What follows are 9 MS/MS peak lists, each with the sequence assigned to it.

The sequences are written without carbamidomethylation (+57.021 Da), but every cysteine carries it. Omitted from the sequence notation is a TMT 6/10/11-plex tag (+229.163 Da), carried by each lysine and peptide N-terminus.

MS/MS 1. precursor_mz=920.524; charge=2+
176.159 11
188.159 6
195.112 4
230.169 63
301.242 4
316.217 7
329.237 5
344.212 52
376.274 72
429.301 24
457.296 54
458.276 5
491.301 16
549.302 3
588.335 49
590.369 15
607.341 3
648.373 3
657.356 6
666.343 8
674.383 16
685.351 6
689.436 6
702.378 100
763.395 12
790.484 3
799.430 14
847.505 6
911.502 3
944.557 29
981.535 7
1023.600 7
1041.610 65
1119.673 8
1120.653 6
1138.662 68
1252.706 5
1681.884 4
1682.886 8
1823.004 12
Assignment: NLMNPPPGTVVDK [99%]
PTMs: only the fixed ones
Formula: C76[13C]8H140N18[15N]2O23S
Monoisotopic mass: 1839.0330 Da
Explained intensity: 87%
Interpreted peaks:
* 195.112 = int(PP)
* 230.169 = intact tag
* 316.217 = a_1
* 344.212 = b_1
* 376.274 = y_1
* 429.301 = a_2
* 457.296 = b_2
* 491.301 = y_2
* 549.302 = int(PPPGTV)
* 588.335 = b_3
* 590.369 = y_3
* 674.383 = a_4
* 685.351 = b_4-NH3
* 689.436 = y_4
* 702.378 = b_4
* 790.484 = y_5
* 799.430 = b_5
* 847.505 = y_6
* 944.557 = y_7
* 1023.600 = y_8-H2O
* 1041.610 = y_8
* 1120.653 = y_9-H2O
* 1138.662 = y_9
* 1252.706 = y_10

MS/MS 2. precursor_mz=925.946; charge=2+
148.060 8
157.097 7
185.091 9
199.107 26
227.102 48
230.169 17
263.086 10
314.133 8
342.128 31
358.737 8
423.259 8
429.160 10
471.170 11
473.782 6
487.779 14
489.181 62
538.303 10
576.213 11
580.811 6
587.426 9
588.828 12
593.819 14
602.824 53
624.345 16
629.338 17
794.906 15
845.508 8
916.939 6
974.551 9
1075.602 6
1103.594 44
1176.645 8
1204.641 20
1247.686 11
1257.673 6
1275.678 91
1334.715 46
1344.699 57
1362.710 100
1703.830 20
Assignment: KEEEETASPEDE [99%]
PTMs: only the fixed ones
Formula: C71[13C]8H125N15[15N]2O33
Monoisotopic mass: 1849.8835 Da
Explained intensity: 91%
Protein match: Uncharacterized protein (NEMVEDRAFT_v1g246737, A7SQB5)
Residues: 111-122
Organism: Nematostella vectensis
Interpreted peaks:
* 148.060 = y_1
* 157.097 = int(SP-CO)
* 185.091 = int(SP)
* 199.107 = int(PE-CO)
* 227.102 = int(PE)
* 230.169 = intact tag
* 263.086 = y_2
* 314.133 = int(SPE)
* 342.128 = int(PED)
* 429.160 = int(SPED)
* 471.170 = y_4-H2O
* 489.181 = y_4
* 576.213 = y_5
* 587.426 = b_1
* 593.819 = b_6-H2O++
* 602.824 = b_6++
* 629.338 = b_7-H2O++
* 794.906 = b_10++
* 845.508 = b_3
* 916.939 = prec-H2O++
* 974.551 = b_4
* 1075.602 = a_5
* 1103.594 = b_5
* 1176.645 = a_6
* 1204.641 = b_6
* 1247.686 = a_7
* 1257.673 = b_7-H2O
* 1275.678 = b_7
* 1334.715 = a_8
* 1344.699 = b_8-H2O
* 1362.710 = b_8
* 1703.830 = b_11

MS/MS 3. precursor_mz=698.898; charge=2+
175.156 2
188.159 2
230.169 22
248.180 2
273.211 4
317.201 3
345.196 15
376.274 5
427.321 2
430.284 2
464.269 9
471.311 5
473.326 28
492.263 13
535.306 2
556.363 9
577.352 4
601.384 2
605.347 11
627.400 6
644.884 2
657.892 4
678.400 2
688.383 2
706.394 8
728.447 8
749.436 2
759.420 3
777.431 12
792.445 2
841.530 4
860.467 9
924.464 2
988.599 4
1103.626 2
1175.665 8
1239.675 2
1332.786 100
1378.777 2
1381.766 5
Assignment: DFLTAM(+15.99)PK [99%]
PTMs: oxidation on M6
Formula: C58[13C]8H107N11[15N]2O17S
Monoisotopic mass: 1395.7838 Da
Explained intensity: 55%
Protein match: Agmatine deiminase (NEMVEDRAFT_v1g201408, A7RSD4)
Residues: 88-95
Organism: Nematostella vectensis
Interpreted peaks:
* 230.169 = intact tag
* 317.201 = a_1
* 345.196 = b_1
* 376.274 = y_1
* 464.269 = a_2
* 473.326 = y_2
* 492.263 = b_2
* 556.363 = y_3-CH4SO
* 577.352 = a_3
* 605.347 = b_3
* 627.400 = y_4-CH4SO
* 678.400 = a_4
* 688.383 = b_4-H2O
* 706.394 = b_4
* 728.447 = y_5-CH4SO
* 749.436 = a_5
* 759.420 = b_5-H2O
* 777.431 = b_5
* 792.445 = y_5
* 841.530 = y_6-CH4SO
* 860.467 = b_6-CH4SO
* 924.464 = b_6
* 988.599 = y_7-CH4SO

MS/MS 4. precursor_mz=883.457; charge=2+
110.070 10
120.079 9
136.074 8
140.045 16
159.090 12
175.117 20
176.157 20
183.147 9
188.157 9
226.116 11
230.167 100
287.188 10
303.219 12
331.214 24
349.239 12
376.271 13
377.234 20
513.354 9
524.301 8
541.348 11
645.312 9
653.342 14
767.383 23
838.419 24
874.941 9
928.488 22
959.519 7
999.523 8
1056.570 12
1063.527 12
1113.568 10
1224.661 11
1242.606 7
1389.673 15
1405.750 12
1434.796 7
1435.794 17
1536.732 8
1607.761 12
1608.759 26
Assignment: FFENAPQPIFNGR [99%]
PTMs: only the fixed ones
Formula: C80[13C]4H121N20[15N]O21
Monoisotopic mass: 1764.9150 Da
Explained intensity: 51%
Protein match: RNA helicase aquarius (NEMVEDRAFT_v1g172247, A7SMW5)
Residues: 943-955
Organism: Nematostella vectensis
Interpreted peaks:
* 120.079 = imm. F
* 175.117 = y_1
* 230.167 = intact tag
* 349.239 = a_1
* 377.234 = b_1
* 524.301 = b_2
* 653.342 = b_3
* 767.383 = b_4
* 838.419 = b_5
* 874.941 = prec-NH3++
* 928.488 = y_8
* 999.523 = y_9
* 1063.527 = b_7
* 1113.568 = y_10
* 1242.606 = y_11
* 1389.673 = y_12

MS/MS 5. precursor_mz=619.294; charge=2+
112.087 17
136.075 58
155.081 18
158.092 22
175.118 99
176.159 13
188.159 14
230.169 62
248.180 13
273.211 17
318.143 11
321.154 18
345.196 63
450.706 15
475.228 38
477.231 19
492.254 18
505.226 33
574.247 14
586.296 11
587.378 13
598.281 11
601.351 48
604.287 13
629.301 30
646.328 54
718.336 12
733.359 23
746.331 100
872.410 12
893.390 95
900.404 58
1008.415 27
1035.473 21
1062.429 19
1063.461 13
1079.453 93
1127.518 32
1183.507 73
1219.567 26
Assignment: DCSPGPGYR [99%]
PTMs: only the fixed ones
Formula: C49[13C]4H81N14[15N]O17S
Monoisotopic mass: 1236.5760 Da
Explained intensity: 67%
Protein match: Uncharacterized protein (NEMVEDRAFT_v1g243823, A7S9T2)
Residues: 62-70
Organism: Nematostella vectensis
Interpreted peaks:
* 112.087 = imm. R-NH3
* 136.075 = imm. Y
* 155.081 = int(PG)
* 158.092 = y_1-NH3
* 175.118 = y_1
* 230.169 = intact tag
* 318.143 = int(PGY)
* 321.154 = y_2-NH3
* 345.196 = b_1
* 475.228 = y_4-NH3
* 477.231 = a_2
* 492.254 = y_4
* 505.226 = b_2
* 574.247 = b_3-H2O
* 629.301 = y_6-NH3
* 646.328 = y_6
* 718.336 = a_5
* 733.359 = y_7
* 746.331 = b_5
* 872.410 = a_7
* 893.390 = y_8
* 900.404 = b_7
* 1035.473 = a_8
* 1063.461 = b_8

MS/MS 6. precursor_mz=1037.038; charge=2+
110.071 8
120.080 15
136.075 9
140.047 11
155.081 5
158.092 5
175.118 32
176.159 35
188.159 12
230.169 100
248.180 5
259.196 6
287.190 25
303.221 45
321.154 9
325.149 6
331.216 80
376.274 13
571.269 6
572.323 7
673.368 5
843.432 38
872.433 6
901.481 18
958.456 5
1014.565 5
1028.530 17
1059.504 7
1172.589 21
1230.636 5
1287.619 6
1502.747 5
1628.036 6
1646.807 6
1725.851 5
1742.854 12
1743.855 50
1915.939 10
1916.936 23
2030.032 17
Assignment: TPGSTLDLTDASSFLYR [99%]
PTMs: only the fixed ones
Formula: C89[13C]4H146N21[15N]O31
Monoisotopic mass: 2072.0629 Da
Explained intensity: 65%
Protein match: Tetratricopeptide repeat protein 38 (NEMVEDRAFT_v1g157950, A7RFK6)
Residues: 281-297
Organism: Nematostella vectensis
Interpreted peaks:
* 120.080 = imm. F
* 136.075 = imm. Y
* 155.081 = int(PG)
* 158.092 = y_1-NH3
* 175.118 = y_1
* 230.169 = intact tag
* 303.221 = a_1
* 321.154 = y_2-NH3
* 331.216 = b_1
* 571.269 = int(PGSTLD)
* 572.323 = b_4
* 673.368 = b_5
* 843.432 = y_7
* 901.481 = b_7
* 958.456 = y_8
* 1014.565 = b_8
* 1028.530 = prec-NH3++
* 1059.504 = y_9
* 1172.589 = y_10
* 1230.636 = b_10
* 1287.619 = y_11
* 1742.854 = y_16

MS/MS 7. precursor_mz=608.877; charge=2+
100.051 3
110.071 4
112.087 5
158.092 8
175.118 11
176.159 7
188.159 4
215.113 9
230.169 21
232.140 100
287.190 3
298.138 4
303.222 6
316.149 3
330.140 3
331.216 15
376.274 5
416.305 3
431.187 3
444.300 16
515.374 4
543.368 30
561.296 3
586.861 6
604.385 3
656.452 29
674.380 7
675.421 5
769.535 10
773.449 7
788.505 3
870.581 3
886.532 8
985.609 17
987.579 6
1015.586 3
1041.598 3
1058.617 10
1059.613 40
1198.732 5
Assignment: TLVIITDGR [99%]
PTMs: only the fixed ones
Formula: C51[13C]4H98N13[15N]O16
Monoisotopic mass: 1215.7390 Da
Explained intensity: 74%
Interpreted peaks:
* 112.087 = imm. R-NH3
* 158.092 = y_1-NH3
* 175.118 = y_1
* 215.113 = y_2-NH3
* 230.169 = intact tag
* 232.140 = y_2
* 303.222 = a_1
* 330.140 = y_3-NH3
* 331.216 = b_1
* 416.305 = a_2
* 431.187 = y_4-NH3
* 444.300 = b_2
* 515.374 = a_3
* 543.368 = b_3
* 561.296 = y_5
* 656.452 = b_4
* 674.380 = y_6
* 769.535 = b_5
* 773.449 = y_7
* 870.581 = b_6
* 886.532 = y_8
* 985.609 = b_7

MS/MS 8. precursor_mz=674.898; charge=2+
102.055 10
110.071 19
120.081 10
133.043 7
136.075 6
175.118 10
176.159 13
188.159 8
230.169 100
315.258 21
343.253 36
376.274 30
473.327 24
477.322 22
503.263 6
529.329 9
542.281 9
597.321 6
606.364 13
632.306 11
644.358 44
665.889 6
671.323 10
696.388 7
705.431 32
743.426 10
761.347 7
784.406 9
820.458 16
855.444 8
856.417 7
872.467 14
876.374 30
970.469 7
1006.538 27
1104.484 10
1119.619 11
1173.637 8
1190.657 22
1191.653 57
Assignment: LWDVETK [99%]
PTMs: only the fixed ones
Formula: C57[13C]8H103N11[15N]2O17
Monoisotopic mass: 1347.7804 Da
Explained intensity: 55%
Interpreted peaks:
* 102.055 = imm. E
* 230.169 = intact tag
* 315.258 = a_1
* 343.253 = b_1
* 376.274 = y_1
* 477.322 = y_2
* 529.329 = b_2
* 606.364 = y_3
* 644.358 = b_3
* 665.889 = prec-H2O++
* 705.431 = y_4
* 743.426 = b_4
* 820.458 = y_5
* 872.467 = b_5
* 1006.538 = y_6

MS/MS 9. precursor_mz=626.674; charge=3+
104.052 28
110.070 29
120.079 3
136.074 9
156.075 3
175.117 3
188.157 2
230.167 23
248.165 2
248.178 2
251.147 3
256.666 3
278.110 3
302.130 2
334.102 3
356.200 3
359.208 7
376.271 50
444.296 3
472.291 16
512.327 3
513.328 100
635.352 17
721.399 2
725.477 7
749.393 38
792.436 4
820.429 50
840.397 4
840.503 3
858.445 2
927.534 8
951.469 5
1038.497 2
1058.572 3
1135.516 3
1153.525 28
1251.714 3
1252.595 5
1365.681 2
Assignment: EIYNAMSDVLHK [99%]
PTMs: only the fixed ones
Formula: C78[13C]8H138N18[15N]2O24S
Monoisotopic mass: 1877.0123 Da
Explained intensity: 93%
Protein match: Acyl-CoA dehydrogenase family member 10 (NEMVEDRAFT_v1g102677, A7S305)
Residues: 356-367
Organism: Nematostella vectensis
Interpreted peaks:
* 104.052 = imm. M
* 110.070 = imm. H
* 136.074 = imm. Y
* 230.167 = intact tag
* 251.147 = int(LH)
* 278.110 = int(YN)
* 302.130 = int(SDV)
* 334.102 = int(MSD)
* 359.208 = b_1
* 376.271 = y_1
* 444.296 = a_2
* 472.291 = b_2
* 513.328 = y_2
* 635.352 = b_3
* 721.399 = a_4
* 725.477 = y_4
* 749.393 = b_4
* 792.436 = a_5
* 820.429 = b_5
* 840.503 = y_5
* 927.534 = y_6
* 951.469 = b_6
* 1038.497 = b_7
* 1058.572 = y_7
* 1135.516 = b_8-H2O
* 1153.525 = b_8
* 1252.595 = b_9
* 1365.681 = b_10

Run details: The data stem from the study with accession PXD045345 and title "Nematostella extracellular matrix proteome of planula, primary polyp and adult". The biological source of the sample is Nematostella vectensis. The protein sample was treated with trypsin for digestion. Measured on Q Exactive.